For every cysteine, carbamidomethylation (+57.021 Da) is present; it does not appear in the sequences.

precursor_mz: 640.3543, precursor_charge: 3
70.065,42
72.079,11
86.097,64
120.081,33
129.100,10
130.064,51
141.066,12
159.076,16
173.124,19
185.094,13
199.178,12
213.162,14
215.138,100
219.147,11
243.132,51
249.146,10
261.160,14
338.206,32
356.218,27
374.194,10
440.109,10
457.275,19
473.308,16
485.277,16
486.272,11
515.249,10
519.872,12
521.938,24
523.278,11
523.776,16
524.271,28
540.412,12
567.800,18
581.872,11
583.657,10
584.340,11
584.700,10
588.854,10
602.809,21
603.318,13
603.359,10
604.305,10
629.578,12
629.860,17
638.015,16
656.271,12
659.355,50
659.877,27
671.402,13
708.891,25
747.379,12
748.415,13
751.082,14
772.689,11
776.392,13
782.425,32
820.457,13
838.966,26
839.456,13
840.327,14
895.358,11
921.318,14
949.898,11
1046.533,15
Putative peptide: ELLFVLASPEFEAPTKK (prob. 99%)
Elemental formula: C91H143N19O26
Theoretical neutral mass: 1918.0452 Da
Precursor error: -2.1 ppm
Backbone bonds with an ion: 8 of 16
Protein match: Homoserine kinase (L484_013723, W9QLK0)
Position in protein: 222-238
Stretches of unproven order: E1-L2, A7-S8, P9-E10, F11-A13, P14-K17
Fragment matches: 215.138 a2+ | 86.097 immonium L/I | 243.132 b2+ | 659.355 y12++ | 70.065 immonium P | 120.081 immonium F | 338.206 b3-H2O+ | 782.425 y14++ | 356.218 b3+ | 838.966 y15++ | 708.891 y13++ | 602.809 y11++ | 159.076 internal AS | 473.308 y4+ | 523.776 y9++ | 485.277 b4-H2O+ | 261.160 internal LF | 820.457 y7+ | 141.066 internal AS-H2O | 72.079 immonium V | 584.340 b5-H2O+ | 129.100 y1-H2O+

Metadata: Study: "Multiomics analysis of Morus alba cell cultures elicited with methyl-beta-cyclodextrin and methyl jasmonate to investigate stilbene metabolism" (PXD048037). Sample origin: Morus alba. Experimental condition: material: suspension culture cells; extract: total protein, phenol extraction, tryptic digest; treatment: control (unelicited); time: 24 h. Proteolysis: trypsin. Spectra were acquired by CID fragmentation; the instrument was 6550 iFunnel Q-TOF LC/MS.